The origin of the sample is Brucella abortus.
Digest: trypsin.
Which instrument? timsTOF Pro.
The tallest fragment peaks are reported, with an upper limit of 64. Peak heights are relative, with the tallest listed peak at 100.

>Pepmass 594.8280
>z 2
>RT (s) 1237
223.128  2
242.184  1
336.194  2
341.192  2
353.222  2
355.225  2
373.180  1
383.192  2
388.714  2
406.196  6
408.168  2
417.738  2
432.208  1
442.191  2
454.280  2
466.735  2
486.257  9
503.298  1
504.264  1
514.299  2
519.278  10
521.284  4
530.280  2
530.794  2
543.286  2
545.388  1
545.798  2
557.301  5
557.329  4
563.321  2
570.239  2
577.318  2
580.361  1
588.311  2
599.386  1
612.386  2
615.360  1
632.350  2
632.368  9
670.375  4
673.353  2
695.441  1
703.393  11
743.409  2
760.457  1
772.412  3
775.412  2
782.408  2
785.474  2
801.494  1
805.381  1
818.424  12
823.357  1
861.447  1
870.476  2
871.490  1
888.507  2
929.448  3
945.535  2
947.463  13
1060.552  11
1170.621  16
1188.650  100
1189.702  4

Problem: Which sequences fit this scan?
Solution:
  KLEDALLSGDK	confident, 99%

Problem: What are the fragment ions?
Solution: 242.184 b2+; 353.222 b3-H2O+; 406.196 y4+; 486.257 b4+; 519.278 y5+; 557.301 b5+; 632.368 y6+; 670.375 b6+; 703.393 y7+; 818.424 y8+; 929.448 y9-H2O+; 947.463 y9+; 1060.552 y10+; 1188.650 prec+

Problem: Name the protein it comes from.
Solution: Small ribosomal subunit protein bS20 (rpsT, Q57A81), residues 34 to 44.